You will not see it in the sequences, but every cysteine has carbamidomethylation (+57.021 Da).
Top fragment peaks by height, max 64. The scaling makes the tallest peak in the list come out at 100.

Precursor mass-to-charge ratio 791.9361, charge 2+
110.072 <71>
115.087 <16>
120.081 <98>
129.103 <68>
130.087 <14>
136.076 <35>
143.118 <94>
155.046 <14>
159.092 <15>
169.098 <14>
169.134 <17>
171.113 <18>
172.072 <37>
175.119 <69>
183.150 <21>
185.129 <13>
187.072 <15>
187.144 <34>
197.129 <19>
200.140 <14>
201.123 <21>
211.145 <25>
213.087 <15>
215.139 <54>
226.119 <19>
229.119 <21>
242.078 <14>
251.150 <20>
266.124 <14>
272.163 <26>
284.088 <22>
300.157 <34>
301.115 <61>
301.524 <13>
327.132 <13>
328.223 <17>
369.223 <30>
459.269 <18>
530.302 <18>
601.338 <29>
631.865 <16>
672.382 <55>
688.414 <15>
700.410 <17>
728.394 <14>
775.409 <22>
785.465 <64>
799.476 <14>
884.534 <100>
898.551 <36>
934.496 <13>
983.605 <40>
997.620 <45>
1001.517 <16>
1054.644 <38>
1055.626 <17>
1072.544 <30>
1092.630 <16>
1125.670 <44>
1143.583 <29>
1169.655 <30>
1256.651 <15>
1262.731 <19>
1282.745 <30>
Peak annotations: 175.12 [y1]; 459.27 [y4]; 530.30 [y5]; 601.34 [y6]; 672.38 [y7]; 785.47 [y8]; 884.53 [y9]; 983.61 [y10]; 1054.64 [y11]; 1169.66 [y12]; 1282.75 [y13]; 172.07 [b2]; 301.12 [b3]; 155.05 [b2-17]; 284.09 [b3-17]; 300.16 [int. GEL]
First choice: NGELDAVVLAAAGLNR
Reliability: confident
Other candidates: -
Chemical formula: C67H115N21O23
Theoretical neutral mass: 1581.8475 Da
Share of listed intensity explained: 34%
Cleavages seen: 12 of 15
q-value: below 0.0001
Order not shown by the fragments: N1-G2, G13-N15

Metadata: Origin (species): Streptomyces peucetius subsp. caesius. Protease for the digest: trypsin. Peptides were fragmented with HCD and the spectra were recorded on Q Exactive HF.